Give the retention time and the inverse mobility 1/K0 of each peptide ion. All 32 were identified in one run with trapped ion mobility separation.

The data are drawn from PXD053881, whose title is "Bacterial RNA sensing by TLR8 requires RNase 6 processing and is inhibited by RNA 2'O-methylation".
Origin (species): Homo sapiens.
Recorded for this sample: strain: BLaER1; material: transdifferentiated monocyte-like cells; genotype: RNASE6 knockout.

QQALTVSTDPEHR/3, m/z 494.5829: 18.0 min, 1/K0 0.825
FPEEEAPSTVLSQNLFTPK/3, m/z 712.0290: 79.3 min, 1/K0 0.969
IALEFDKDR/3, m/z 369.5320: 31.3 min, 1/K0 0.736
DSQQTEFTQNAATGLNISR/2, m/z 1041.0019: 55.8 min, 1/K0 1.141
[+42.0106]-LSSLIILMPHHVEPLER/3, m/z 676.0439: 80.7 min, 1/K0 0.968
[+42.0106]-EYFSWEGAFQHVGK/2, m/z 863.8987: 79.0 min, 1/K0 1.085
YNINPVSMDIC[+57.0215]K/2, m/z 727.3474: 59.2 min, 1/K0 0.966
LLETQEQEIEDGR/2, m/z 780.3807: 38.3 min, 1/K0 1.020
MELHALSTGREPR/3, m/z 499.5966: 19.8 min, 1/K0 0.813
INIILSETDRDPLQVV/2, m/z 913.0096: 82.5 min, 1/K0 1.124
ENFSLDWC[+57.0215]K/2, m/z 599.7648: 59.5 min, 1/K0 0.903
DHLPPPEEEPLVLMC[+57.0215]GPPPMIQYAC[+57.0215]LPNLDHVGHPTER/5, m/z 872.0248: 85.8 min, 1/K0 1.052
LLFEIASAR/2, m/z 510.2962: 64.0 min, 1/K0 0.830
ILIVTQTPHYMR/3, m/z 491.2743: 45.7 min, 1/K0 0.813
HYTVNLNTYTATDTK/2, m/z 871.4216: 35.7 min, 1/K0 1.088
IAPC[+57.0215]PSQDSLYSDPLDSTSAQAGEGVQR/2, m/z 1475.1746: 63.8 min, 1/K0 1.385
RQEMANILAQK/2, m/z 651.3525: 24.3 min, 1/K0 0.957
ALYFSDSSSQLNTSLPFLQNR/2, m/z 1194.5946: 85.2 min, 1/K0 1.251
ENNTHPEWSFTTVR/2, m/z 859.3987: 44.5 min, 1/K0 1.060
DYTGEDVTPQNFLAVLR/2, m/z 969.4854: 88.0 min, 1/K0 1.110
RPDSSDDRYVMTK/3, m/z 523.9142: 9.3 min, 1/K0 0.804
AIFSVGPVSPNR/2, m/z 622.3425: 53.4 min, 1/K0 0.909
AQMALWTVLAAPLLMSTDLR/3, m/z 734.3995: 95.3 min, 1/K0 1.024
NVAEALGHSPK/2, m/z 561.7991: 12.6 min, 1/K0 0.916
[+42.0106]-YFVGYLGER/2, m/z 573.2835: 80.6 min, 1/K0 0.901
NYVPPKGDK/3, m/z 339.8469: 5.7 min, 1/K0 0.698
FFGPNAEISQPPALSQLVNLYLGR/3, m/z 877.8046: 94.4 min, 1/K0 0.980
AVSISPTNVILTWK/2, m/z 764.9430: 79.9 min, 1/K0 1.036
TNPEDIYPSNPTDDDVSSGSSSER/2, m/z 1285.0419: 42.2 min, 1/K0 1.253
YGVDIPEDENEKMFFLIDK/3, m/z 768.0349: 81.3 min, 1/K0 0.891
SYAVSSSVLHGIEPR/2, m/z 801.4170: 50.0 min, 1/K0 1.105
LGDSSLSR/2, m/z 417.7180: 10.1 min, 1/K0 0.755